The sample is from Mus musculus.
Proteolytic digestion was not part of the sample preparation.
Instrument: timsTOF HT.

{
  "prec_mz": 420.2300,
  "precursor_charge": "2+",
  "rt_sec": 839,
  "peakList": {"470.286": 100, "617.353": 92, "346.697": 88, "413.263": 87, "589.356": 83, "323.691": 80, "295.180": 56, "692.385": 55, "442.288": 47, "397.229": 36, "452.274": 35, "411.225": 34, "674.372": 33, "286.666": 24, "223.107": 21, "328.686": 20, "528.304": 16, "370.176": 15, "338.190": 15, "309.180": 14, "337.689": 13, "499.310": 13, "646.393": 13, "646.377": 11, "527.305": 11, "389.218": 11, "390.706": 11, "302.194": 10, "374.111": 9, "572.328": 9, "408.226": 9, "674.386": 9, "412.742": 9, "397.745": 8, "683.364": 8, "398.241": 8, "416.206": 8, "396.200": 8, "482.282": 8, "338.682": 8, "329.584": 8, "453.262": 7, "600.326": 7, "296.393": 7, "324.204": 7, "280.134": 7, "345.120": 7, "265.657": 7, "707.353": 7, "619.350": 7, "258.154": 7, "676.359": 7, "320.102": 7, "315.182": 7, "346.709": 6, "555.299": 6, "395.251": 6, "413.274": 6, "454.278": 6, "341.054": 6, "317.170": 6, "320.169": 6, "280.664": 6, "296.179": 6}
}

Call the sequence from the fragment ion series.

For precursor m/z 420.2300 and charge 2+: neutral mass 838.445 Da.

y series | from C-terminus | start H2O + H+ (19.018):
y2 223.107: +204.089 = maybe F + G; order not shown
y3 370.176: +147.069 = F
y5 555.299: +185.123 = maybe G + K; order not shown
y? 683.364: +128.065 = maybe Q, or A + G; order not shown
Last y ion to whole peptide (MH+): 156.09 = R

Reading the b ions from the N-terminus, with a proton (1.007) as the start:
b? 413.263: +412.256 = an unassigned stretch
b? 470.286: +57.023 = G
b? 617.353: +147.067 = F
b? 674.372: +57.019 = G
How far from the last b ion to MH+ minus water? 147.07 = F

Joining the ladders at b 413.263 and y 555.299: 128.10 = K

Combined: R[gap 128.065]KGFGF. These steps give only the mass of each gap.

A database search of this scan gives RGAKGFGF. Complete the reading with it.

The gap of 128.065 is GA, calculated 128.059.
The whole peptide comes to 838.445 Da, against 838.445 measured.

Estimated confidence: strong, 95%
Runners-up: RQKGFFG - very weak, 5%
What each peak is, assuming the first: 223.107 -> y2, 370.176 -> y3, 555.299 -> y5, 683.364 -> y7, 413.263 -> b4, 470.286 -> b5, 617.353 -> b6, 309.180 -> b6^2, 674.372 -> b7, 337.689 -> b7^2, 395.251 -> b4-H2O, 452.274 -> b5-H2O, 453.262 -> b5-NH3, 600.326 -> b6-NH3, 328.686 -> b7-H2O^2, 442.288 -> a5, 589.356 -> a6, 646.377 -> a7, 411.225 -> prec-H2O^2